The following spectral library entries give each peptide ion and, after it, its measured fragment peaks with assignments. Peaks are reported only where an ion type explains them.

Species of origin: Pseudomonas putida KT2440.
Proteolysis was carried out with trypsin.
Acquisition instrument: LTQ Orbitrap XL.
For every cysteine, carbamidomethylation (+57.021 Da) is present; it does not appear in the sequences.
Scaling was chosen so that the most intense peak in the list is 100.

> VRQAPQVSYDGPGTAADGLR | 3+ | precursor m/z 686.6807
- 226.118(28) internal PQ
- 345.224(83) y3
- 429.228(14) y9++
- 455.273(47) b4
- 602.324(67) y6
- 680.385(90) b6
- 760.396(30) y8
- 779.448(32) b7
- 857.450(80) y9
- 866.493(11) b8
- 914.466(100) y10
- 1029.496(72) y11
- 1201.600(14) b11
Confidence in the match: very high, 99%